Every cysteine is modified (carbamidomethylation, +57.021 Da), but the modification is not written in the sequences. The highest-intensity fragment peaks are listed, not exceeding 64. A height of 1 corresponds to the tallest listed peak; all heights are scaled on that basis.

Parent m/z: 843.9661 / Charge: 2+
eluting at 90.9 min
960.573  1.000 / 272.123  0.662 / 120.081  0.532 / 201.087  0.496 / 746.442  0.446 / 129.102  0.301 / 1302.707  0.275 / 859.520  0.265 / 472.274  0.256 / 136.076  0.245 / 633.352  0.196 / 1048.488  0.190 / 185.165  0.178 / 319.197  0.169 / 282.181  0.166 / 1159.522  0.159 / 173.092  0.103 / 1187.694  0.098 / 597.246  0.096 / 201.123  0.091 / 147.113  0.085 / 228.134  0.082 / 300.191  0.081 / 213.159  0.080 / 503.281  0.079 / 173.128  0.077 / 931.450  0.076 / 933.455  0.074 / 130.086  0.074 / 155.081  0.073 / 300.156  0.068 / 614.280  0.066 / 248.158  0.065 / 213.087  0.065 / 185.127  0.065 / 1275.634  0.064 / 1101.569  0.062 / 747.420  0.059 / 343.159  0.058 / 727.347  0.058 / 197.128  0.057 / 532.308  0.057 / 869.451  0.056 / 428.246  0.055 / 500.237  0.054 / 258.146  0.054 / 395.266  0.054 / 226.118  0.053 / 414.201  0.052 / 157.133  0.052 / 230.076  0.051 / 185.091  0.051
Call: AEALDNITILTNVATK (99%)
Modifications: none | Molecular formula: C73H127N19O26 | Monoisotopic mass: 1685.9200 Da | Mass error: -1.4 ppm | Intensity explained: 65% | Bond coverage: 13 of 15 | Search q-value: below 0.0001
Matched peaks:
960.573  1.000 = y9 / 272.123  0.662 = b3 / 120.081  0.532 = unassigned / 201.087  0.496 = b2 / 746.442  0.446 = y7 / 129.102  0.301 = y1-H2O / 1302.707  0.275 = y12 / 859.520  0.265 = y8 / 472.274  0.256 = y9-NH3++ / 136.076  0.245 = unassigned / 633.352  0.196 = y6 / 1048.488  0.190 = unassigned / 185.165  0.178 = unassigned / 319.197  0.169 = y3 / 282.181  0.166 = unassigned / 1159.522  0.159 = unassigned / 173.092  0.103 = a2 / 1187.694  0.098 = y11 / 597.246  0.096 = b6-NH3 / 201.123  0.091 = unassigned / 147.113  0.085 = y1 / 228.134  0.082 = internal NI / 300.191  0.081 = unassigned / 213.159  0.080 = unassigned / 503.281  0.079 = unassigned / 173.128  0.077 = unassigned / 931.450  0.076 = unassigned / 933.455  0.074 = unassigned / 130.086  0.074 = y1-NH3 / 155.081  0.073 = unassigned / 300.156  0.068 = internal ALD / 614.280  0.066 = b6 / 248.158  0.065 = y2 / 213.087  0.065 = unassigned / 185.127  0.065 = internal AL / 1275.634  0.064 = unassigned / 1101.569  0.062 = unassigned / 747.420  0.059 = unassigned / 343.159  0.058 = internal LDN / 727.347  0.058 = unassigned / 197.128  0.057 = unassigned / 532.308  0.057 = y5 / 869.451  0.056 = unassigned / 428.246  0.055 = internal LTNV / 500.237  0.054 = b5 / 258.146  0.054 = unassigned / 395.266  0.054 = unassigned / 226.118  0.053 = unassigned / 414.201  0.052 = unassigned / 157.133  0.052 = internal AL-CO / 230.076  0.051 = internal DN / 185.091  0.051 = unassigned

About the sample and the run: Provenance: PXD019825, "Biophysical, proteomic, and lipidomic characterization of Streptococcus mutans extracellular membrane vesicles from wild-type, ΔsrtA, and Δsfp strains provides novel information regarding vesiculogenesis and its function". This one is from Streptococcus mutans serotype C. Sample conditions: material: cytoplasmic membrane; medium: Terleckyj defined medium; genotype: srtA deletion. The protease here was trypsin. The measurements were made on Q Exactive HF.